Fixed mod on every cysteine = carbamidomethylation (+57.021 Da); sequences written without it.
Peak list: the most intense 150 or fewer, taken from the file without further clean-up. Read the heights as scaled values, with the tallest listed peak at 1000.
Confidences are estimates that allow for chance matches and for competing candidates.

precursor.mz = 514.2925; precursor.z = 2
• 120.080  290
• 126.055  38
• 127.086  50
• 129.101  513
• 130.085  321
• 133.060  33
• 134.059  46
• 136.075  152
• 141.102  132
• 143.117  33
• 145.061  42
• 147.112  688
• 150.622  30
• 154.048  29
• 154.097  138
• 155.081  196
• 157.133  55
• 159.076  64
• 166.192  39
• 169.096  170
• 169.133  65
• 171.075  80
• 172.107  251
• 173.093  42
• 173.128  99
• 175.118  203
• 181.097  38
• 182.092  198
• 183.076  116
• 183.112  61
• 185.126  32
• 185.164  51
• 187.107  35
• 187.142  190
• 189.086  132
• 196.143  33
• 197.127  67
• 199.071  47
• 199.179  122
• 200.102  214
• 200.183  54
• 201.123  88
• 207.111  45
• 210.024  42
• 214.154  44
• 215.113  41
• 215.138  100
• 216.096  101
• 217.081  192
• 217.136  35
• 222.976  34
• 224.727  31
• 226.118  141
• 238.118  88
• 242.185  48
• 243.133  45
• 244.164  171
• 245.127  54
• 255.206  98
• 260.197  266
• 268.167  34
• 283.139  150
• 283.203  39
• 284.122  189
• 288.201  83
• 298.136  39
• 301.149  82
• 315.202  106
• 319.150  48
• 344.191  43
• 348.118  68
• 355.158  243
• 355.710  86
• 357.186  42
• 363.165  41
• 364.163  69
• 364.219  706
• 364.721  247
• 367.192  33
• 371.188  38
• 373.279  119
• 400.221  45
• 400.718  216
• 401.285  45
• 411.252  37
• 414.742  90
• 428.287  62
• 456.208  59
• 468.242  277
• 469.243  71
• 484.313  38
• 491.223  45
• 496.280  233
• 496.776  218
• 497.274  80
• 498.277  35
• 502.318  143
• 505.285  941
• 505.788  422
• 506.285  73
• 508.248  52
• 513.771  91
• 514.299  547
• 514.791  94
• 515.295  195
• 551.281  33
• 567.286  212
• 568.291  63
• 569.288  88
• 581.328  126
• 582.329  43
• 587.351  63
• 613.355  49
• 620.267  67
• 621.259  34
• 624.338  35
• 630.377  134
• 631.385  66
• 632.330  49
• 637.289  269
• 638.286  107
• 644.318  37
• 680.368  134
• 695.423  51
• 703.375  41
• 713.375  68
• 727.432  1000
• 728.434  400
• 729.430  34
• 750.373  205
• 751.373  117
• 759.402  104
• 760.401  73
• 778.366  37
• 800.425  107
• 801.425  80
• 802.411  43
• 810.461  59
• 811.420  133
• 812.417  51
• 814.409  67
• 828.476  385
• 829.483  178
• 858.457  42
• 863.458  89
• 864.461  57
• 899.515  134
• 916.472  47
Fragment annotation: 147.11 (y1), 260.20 (y2), 373.28 (y3), 502.32 (y4), 630.38 (y5), 727.43 (y6), 364.22 (y6^2+), 828.48 (y7), 414.74 (y7^2+), 899.52 (y8), 200.10 (b2), 301.15 (b3), 129.10 (y1-18), 130.09 (y1-17), 242.19 (y2-18), 484.31 (y4-18), 613.36 (y5-17), 355.71 (y6-17^2+), 810.46 (y7-18), 182.09 (b2-18), 183.08 (b2-17), 283.14 (b3-18), 284.12 (b3-17), 508.25 (b5-18), 637.29 (b6-18), 750.37 (b7-18), 863.46 (b8-18), 172.11 (a2), 505.29 (precursor-18^2+), 155.08 (AT-18 internal), 173.09 (AT internal), 215.14 (EI-28 internal), 226.12 (PQ internal), 243.13 (EI internal), 355.16 (PQE internal), 371.19 (QEI internal), 456.21 (TPQE internal), 468.24 (PQEI internal), 581.33 (PQEIL internal), 364.72 (y6^2+ 13C), 469.24 (PQEI internal 13C), 505.79 (precursor-18^2+ 13C), 506.29 (precursor-18^2+ 13C2), 582.33 (PQEIL internal 13C), 631.39 (y5 13C), 728.43 (y6 13C), 751.37 (b7-18 13C), 829.48 (y7 13C), 864.46 (b8-18 13C)
Possible identities: {"QATPQEILK": "99%"}
Modified residues: none | Formula: C45H78N12O15 | Monoisotopic mass: 1026.5710 Da | Precursor error: -0.5 ppm | Share of listed intensity explained: 56% | Backbone bonds with an ion: 8 of 8 | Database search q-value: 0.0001 | Protein: RRM domain-containing protein (rbm-25, H2L2D0) | Location: 666-674 | Taxon: Caenorhabditis elegans | Precursor neutral mass: 1026.570 Da | Residues whose order the peaks leave open: none

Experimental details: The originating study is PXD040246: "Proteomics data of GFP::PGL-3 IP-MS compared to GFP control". Species: Caenorhabditis elegans. The sample: material: embryos; treatment: heat stress (26 °C); extract: GFP-Trap immunoprecipitation. Proteolysis: trypsin. Acquired on Orbitrap Exploris 480 with HCD.